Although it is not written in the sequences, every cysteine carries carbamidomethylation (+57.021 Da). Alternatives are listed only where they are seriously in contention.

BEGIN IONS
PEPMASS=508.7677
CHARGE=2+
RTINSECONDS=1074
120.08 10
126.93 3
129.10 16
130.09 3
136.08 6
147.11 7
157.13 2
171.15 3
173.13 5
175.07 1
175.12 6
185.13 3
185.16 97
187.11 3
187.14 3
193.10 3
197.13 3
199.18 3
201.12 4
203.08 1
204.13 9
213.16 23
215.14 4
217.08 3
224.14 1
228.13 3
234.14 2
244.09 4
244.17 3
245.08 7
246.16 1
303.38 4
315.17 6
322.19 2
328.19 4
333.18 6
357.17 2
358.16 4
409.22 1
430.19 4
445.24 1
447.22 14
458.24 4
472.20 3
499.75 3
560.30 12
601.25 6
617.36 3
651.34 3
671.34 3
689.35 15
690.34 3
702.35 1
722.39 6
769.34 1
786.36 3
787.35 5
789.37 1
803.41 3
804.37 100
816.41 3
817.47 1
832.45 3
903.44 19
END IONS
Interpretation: LVDELNEGK [99%]
Mods: none
Calculated mass: 1015.5186 Da
Explained intensity: 76%
Backbone bonds with an ion: 8 of 8
Observed mass: 1015.521 Da
Annotation:
y(1)-H2O	129.10
y(1)-NH3	130.09
y(1)	147.11
a(2)	185.16
y(2)-NH3	187.11
y(2)	204.13
b(2)	213.16
internal-DE-CO	217.08
internal-LN	228.13
internal-NE	244.09
internal-DE	245.08
y(3)-H2O	315.17
b(3)	328.19
y(3)	333.18
internal-ELN	357.17
internal-DEL	358.16
y(4)-NH3	430.19
y(4)	447.22
internal-DELN	472.20
y(5)	560.30
y(6)-H2O	671.34
y(6)	689.35
y(7)-H2O	786.36
y(7)-NH3	787.35
y(7)	804.37
y(8)	903.44

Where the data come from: Peptides were produced with trypsin as the protease. Fragmentation | HCD.